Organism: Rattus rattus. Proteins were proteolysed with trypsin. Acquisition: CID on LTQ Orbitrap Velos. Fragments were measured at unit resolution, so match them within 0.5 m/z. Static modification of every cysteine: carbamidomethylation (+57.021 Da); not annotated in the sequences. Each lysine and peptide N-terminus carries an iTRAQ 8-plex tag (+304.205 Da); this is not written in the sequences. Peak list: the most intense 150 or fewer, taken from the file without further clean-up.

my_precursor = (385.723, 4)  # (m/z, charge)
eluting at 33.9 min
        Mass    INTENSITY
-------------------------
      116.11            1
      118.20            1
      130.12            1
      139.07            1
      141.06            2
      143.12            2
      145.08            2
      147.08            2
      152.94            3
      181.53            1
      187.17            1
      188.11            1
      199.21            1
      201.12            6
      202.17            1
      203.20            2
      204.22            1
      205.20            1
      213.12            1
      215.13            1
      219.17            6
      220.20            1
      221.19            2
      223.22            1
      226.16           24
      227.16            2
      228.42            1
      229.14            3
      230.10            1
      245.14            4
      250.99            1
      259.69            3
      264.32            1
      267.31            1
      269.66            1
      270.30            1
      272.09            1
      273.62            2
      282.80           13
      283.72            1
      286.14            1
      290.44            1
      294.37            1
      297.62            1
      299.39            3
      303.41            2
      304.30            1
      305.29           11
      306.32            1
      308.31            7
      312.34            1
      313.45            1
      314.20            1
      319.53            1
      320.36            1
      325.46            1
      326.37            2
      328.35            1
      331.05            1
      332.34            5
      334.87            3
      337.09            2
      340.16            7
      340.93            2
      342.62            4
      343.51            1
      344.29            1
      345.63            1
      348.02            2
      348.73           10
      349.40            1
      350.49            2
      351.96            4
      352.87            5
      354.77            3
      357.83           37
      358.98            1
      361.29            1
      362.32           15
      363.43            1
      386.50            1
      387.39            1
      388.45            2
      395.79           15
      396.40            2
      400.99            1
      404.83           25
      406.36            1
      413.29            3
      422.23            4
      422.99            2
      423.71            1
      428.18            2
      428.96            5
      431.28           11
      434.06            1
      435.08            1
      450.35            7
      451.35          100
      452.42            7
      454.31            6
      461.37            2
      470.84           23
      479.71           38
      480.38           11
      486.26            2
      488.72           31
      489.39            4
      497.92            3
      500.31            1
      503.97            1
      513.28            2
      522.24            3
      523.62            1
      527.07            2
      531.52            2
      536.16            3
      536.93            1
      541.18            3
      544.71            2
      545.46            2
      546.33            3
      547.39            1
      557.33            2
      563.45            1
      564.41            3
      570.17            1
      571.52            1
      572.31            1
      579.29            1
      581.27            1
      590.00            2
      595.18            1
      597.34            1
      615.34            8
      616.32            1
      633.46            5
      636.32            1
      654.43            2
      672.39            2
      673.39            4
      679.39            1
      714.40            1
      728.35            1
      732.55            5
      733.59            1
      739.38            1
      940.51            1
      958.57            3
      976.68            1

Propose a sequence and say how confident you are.
- GPSSVEDIK (good)

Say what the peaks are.
y1 = 451.35 | y1²⁺ = 226.16 | y2 = 564.41 | y2²⁺ = 282.80 | y4²⁺ = 404.83 | y5²⁺ = 454.31 | y6²⁺ = 497.92 | b1 = 362.32 | b3 = 546.33 | b4 = 633.46 | b5 = 732.55 | b7²⁺ = 488.72 | y4-H2O²⁺ = 395.79 | b5-H2O²⁺ = 357.83 | b7-H2O²⁺ = 479.71 | b6²⁺ or a2 = 431.28 | b1 iso1 = 363.43 | y1 iso1 = 452.42 | b3 iso1 = 547.39 | b5 iso1 = 733.59

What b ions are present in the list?
b1, b3, b4, b5 and b7.